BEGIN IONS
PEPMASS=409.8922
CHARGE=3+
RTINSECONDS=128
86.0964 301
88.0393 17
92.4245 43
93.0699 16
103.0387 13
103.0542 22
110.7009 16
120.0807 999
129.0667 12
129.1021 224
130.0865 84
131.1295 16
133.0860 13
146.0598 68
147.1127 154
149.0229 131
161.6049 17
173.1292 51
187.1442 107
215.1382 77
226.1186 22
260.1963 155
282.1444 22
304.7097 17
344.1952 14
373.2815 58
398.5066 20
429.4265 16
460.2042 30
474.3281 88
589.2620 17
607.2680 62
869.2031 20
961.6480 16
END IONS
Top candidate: DKTDFFTILK (prob. 99%)
Modified residues: none; Mass error: +0.1 ppm; Bonds covered: 6 of 9; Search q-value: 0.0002; From protein: Outer-membrane lipoprotein carrier protein (lolA, O25474); Location: 102-111; Species: Helicobacter pylori
Labelled peaks: immonium L/I 86.0964 | a1+ 88.0393 | immonium F 120.0807 | y1-H2O+ 129.1021 | y1-NH3+ 130.0865 | y1+ 147.1127 | y3++ 187.1442 | int. TI 215.1382 | b2-H2O+ 226.1186 | y2+ 260.1963 | y3+ 373.2815 | b4+ 460.2042 | y4+ 474.3281 | b5-H2O+ 589.2620 | b5+ 607.2680

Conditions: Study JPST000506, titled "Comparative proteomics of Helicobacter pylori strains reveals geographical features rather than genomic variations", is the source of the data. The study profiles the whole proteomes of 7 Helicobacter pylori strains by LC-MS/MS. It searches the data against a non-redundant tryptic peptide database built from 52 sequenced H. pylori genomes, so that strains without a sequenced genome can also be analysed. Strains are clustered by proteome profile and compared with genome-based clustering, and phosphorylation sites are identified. Sample conditions: organism: Helicobacter pylori. Protease used: trypsin.